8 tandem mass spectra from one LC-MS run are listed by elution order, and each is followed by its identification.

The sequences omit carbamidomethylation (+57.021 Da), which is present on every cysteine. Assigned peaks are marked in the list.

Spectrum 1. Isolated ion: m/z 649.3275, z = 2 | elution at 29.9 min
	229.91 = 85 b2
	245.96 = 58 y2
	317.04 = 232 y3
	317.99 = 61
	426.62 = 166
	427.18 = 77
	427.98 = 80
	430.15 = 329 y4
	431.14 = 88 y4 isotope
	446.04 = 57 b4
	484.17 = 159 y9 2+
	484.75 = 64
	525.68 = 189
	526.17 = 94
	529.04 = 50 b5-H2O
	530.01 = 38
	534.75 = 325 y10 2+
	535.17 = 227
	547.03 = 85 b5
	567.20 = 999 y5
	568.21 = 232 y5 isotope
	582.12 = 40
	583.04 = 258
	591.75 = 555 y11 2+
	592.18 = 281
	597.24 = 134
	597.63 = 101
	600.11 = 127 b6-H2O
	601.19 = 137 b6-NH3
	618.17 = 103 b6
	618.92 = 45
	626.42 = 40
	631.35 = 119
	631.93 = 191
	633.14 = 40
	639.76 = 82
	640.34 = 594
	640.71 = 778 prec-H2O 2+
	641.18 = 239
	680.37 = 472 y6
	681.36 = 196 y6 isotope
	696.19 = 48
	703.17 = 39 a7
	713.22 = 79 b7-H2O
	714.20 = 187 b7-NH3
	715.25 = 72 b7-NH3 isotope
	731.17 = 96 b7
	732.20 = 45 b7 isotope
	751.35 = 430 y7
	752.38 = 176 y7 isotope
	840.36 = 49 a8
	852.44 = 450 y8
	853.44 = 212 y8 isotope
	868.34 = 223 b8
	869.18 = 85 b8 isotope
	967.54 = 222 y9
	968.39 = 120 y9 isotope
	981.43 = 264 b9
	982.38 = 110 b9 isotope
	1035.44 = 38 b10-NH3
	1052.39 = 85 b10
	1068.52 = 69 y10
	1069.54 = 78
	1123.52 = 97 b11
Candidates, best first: {"DNTDTAIHIAAR": 0.99}

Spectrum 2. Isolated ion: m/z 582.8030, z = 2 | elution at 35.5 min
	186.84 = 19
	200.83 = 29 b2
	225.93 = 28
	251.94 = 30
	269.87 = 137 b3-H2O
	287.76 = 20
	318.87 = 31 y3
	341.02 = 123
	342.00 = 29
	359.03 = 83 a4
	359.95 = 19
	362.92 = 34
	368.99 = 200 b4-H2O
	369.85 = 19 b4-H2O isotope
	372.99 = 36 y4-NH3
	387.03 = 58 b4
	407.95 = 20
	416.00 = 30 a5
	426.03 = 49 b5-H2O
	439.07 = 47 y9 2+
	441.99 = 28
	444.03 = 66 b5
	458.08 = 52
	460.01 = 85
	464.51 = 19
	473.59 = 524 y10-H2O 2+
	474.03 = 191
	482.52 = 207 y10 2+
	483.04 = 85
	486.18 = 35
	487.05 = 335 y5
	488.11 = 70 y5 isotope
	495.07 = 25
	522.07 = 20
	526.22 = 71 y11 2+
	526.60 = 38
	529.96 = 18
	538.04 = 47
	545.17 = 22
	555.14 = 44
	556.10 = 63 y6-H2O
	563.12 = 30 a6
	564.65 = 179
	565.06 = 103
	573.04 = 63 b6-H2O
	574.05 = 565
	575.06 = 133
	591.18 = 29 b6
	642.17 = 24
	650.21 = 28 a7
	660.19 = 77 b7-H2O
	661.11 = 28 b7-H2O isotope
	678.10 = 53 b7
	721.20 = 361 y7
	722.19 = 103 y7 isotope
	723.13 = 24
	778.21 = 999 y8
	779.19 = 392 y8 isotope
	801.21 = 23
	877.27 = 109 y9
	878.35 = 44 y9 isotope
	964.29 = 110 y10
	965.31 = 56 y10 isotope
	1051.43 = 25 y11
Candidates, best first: {"LSSVGFSPAGSR": 0.99}

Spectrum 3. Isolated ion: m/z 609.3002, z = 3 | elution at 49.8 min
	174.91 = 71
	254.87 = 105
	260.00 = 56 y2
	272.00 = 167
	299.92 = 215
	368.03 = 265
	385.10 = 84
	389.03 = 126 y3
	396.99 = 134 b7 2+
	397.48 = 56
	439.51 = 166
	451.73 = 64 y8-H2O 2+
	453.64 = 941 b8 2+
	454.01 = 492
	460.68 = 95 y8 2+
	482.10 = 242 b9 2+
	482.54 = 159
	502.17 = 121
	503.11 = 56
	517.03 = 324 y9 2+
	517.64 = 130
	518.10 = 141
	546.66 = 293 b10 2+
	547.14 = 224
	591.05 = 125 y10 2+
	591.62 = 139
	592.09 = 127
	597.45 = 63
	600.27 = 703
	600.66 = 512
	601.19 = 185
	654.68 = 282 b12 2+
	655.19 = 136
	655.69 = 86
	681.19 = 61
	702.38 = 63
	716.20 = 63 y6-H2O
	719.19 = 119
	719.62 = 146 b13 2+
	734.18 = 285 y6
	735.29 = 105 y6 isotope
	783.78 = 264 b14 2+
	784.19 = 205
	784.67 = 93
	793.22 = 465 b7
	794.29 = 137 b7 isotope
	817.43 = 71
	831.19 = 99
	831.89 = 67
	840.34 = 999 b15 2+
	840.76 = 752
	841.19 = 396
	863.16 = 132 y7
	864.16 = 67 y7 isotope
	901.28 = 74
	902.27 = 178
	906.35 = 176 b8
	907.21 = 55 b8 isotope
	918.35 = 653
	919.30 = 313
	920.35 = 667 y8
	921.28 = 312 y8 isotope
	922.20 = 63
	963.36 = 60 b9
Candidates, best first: {"ARPTYGFLGEESEEIK": 0.99}

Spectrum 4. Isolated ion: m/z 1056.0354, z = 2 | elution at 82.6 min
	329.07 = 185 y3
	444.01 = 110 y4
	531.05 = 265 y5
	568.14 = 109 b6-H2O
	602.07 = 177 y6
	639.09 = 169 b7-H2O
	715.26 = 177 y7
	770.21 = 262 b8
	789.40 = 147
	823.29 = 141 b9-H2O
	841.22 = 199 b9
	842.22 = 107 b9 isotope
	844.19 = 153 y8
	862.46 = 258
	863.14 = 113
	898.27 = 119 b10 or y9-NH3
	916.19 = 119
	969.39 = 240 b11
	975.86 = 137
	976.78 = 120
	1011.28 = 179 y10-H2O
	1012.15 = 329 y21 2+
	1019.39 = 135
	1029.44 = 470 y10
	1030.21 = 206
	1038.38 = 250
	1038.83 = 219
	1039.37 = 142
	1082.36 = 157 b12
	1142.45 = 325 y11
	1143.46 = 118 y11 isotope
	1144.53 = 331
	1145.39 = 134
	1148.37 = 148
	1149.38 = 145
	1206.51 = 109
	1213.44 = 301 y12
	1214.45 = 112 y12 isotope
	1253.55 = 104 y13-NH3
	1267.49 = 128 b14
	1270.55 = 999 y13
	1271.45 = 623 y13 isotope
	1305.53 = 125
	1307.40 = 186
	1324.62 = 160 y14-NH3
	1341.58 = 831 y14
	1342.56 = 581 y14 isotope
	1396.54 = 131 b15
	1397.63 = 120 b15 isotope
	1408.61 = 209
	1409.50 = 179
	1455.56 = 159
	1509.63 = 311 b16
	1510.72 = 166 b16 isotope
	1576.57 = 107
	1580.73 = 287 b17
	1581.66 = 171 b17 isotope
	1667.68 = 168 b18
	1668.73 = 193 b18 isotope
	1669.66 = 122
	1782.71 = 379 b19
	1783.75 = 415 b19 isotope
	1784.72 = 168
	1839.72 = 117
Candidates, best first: {"SAVEQAAIAGALNAELASDPGR": 0.99}

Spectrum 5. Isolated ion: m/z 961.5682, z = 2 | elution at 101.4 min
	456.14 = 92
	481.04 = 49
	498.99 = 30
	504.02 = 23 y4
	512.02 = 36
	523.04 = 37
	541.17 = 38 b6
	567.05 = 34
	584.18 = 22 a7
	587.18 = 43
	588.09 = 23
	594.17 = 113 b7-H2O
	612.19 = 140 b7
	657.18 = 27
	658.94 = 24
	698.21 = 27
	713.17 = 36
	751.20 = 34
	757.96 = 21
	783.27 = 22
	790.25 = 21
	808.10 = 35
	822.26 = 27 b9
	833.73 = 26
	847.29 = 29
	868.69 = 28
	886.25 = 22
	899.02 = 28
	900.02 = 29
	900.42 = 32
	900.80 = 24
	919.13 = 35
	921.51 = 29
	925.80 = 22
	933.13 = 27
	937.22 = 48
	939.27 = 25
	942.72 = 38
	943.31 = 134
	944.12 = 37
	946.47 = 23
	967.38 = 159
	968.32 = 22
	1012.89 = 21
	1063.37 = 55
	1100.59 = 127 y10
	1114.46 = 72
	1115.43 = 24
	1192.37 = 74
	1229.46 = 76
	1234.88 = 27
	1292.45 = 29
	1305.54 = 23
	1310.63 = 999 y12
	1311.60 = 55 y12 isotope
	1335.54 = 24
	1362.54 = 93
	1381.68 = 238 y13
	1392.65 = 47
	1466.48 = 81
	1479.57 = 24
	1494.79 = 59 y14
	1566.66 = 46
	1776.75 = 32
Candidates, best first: {"ALATALAPLPLSVTVVETR": 0.99}

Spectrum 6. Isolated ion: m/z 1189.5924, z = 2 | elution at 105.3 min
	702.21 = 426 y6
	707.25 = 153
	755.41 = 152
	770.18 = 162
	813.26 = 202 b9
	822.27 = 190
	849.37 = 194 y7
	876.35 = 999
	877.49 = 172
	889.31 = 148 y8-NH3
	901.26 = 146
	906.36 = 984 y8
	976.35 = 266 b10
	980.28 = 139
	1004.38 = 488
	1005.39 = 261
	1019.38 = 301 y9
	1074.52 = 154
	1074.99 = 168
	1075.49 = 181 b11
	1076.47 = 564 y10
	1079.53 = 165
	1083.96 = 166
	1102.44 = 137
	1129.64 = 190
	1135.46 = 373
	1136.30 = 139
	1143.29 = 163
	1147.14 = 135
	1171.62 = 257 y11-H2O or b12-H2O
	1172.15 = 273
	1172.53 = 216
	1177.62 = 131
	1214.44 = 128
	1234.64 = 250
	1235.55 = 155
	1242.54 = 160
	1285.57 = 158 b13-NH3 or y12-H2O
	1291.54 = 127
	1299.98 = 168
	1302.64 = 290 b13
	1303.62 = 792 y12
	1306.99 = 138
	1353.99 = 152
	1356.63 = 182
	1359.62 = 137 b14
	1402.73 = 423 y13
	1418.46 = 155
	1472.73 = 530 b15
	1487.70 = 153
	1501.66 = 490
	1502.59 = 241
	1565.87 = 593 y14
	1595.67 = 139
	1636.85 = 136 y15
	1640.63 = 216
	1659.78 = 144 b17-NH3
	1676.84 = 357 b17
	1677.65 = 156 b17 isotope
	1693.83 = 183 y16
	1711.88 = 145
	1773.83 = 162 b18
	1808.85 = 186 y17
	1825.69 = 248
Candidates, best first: {"AAQDIADGAYVNLGIGFPEMVAR": 0.99}

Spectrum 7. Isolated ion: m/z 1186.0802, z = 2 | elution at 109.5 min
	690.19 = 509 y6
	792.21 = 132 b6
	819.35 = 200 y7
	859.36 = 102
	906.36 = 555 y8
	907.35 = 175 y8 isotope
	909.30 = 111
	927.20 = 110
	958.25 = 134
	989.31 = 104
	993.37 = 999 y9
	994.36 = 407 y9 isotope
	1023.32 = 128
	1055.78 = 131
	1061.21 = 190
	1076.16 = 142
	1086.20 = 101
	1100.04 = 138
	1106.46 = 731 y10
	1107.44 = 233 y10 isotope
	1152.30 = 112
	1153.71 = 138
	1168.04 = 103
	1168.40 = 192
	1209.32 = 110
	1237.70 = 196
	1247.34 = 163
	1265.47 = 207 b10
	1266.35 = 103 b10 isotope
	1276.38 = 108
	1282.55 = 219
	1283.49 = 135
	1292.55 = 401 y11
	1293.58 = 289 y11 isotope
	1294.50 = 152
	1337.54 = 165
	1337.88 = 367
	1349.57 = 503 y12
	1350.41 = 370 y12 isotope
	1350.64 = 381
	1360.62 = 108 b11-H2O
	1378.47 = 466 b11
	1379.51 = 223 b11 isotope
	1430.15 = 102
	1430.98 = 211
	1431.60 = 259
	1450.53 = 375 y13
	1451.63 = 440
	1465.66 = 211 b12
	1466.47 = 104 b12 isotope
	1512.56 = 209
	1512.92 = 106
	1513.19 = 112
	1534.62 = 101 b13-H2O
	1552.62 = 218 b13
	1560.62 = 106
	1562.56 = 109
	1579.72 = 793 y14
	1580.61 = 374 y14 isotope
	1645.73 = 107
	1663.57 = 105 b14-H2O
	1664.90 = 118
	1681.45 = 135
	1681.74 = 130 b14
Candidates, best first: {"YLLECIETGWISSEGPFITR": 0.99}

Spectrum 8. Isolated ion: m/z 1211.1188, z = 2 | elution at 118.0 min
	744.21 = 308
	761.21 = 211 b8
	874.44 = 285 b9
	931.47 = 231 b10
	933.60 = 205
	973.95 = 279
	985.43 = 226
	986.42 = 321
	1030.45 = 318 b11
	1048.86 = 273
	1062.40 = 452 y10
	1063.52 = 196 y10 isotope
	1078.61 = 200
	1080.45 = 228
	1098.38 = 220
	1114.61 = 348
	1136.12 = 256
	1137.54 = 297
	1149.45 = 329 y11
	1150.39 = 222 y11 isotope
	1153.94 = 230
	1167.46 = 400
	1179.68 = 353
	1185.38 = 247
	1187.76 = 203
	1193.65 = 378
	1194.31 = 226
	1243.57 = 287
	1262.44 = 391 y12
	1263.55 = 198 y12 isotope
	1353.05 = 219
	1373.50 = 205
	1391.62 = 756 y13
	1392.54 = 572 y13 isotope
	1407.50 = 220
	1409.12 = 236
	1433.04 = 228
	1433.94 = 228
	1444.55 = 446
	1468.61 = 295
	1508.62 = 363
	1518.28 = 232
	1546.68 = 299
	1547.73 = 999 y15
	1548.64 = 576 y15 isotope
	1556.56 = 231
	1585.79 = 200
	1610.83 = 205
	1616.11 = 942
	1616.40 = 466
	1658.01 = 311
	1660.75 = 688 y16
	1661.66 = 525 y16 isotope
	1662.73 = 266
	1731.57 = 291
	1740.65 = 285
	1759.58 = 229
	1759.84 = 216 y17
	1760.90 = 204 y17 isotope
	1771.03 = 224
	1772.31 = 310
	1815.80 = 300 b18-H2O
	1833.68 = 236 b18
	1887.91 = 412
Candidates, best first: {"IAEAGYGVLGVELSETMLAAAMPK": 0.90}

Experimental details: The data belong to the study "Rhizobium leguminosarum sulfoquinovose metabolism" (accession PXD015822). This one is from Rhizobium cf. leguminosarum. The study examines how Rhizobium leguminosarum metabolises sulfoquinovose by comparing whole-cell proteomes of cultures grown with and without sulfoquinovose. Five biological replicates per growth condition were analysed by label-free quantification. Sample details: material: whole cell lysate; treatment: sulfoquinovose. Proteolytic enzyme: trypsin. The instrument in this experiment was LTQ Orbitrap Elite; ions were fragmented by CID. MS2 resolution: low (0.5 m/z tolerance).